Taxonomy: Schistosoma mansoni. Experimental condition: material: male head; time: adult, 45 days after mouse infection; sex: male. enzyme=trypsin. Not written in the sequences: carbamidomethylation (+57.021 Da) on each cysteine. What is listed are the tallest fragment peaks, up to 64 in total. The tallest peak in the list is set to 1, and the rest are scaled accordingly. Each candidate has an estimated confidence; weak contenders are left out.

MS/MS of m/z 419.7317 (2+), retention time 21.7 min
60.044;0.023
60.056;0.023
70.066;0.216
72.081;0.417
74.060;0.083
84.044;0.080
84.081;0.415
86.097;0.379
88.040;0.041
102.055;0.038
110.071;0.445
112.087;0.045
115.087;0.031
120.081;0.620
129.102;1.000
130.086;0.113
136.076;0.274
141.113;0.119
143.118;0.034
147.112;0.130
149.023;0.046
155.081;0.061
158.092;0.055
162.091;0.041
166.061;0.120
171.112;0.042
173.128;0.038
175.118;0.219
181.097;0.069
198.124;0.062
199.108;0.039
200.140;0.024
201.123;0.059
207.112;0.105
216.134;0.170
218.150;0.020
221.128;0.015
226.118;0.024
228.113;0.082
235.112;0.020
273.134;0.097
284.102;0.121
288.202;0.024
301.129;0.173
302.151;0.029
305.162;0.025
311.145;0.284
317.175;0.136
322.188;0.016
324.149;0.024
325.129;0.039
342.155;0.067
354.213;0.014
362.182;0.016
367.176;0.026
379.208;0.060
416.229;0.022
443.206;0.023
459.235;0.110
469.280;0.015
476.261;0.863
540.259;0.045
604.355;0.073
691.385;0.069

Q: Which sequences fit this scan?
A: FSKPGFR
How sure: confident, 99%

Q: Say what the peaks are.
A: 476.261: y4, 120.081: Imm-F, 84.081: Imm-K-NH3, 175.118: y1, 70.066: Imm-P, 459.235: y4-NH3, 207.112: a2, 604.355: y5, 691.385: y6, 379.208: y3, 158.092: y1-NH3, 112.087: Imm-R-NH3, 302.151: int PGF, 305.162: y2-NH3, 60.044: Imm-S, 362.182: y3-NH3, 322.188: y2